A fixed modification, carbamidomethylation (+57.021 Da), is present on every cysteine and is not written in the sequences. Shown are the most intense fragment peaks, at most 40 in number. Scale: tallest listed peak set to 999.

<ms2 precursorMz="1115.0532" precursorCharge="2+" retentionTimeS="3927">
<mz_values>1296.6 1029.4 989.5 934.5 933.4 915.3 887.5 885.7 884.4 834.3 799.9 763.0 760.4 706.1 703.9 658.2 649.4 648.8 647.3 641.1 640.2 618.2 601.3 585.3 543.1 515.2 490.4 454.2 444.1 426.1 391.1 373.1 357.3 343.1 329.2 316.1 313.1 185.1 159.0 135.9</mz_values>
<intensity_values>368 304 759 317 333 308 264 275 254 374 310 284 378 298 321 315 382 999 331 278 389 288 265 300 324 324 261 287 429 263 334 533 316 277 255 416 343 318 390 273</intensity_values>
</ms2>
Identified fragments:
y(1) +R(+10.01) 185.1
y(3) +AG 313.1
y(6) +GNY 647.3
y(7) +L 760.4
y(9) +TQ 989.5
y(12) +PPI 1296.6
y(12)^2+ 648.8
b(2) +WE 316.1
b(3) +G 373.1
b(4) +A 444.1
b(5) +V 543.1
b(6) +D 658.2
b(8) +FQ 933.4
y(16)-H2O^2+ 884.4
b(4)-H2O 426.1
b(6)-H2O 640.2
b(8)-H2O 915.3
a(5) 515.2
imm. Y 135.9
First choice: WEGAVDFQPPITQLGNYAGR(+10.01) - 99%
Theoretical neutral mass: 2228.0890 Da | Cleavages seen: 11 of 19 | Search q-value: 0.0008 | From protein: Transketolase 2 (TKL2, P33315) | Protein positions: 391-410 | Measured neutral mass: 2228.092 Da | Order taken from the database: W1-E2, F7-Q8, P9-I11, T12-Q13, G15-Y17, A18-G19

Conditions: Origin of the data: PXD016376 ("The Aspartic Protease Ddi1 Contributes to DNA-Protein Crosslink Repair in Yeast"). The sample derives from Saccharomyces cerevisiae. Conditions of this sample: material: chromatin fraction. Protein digestion was performed with trypsin. Instrument used: Orbitrap Fusion. Fragmentation used: HCD. The fragment scans are low resolution (about ±0.5 m/z).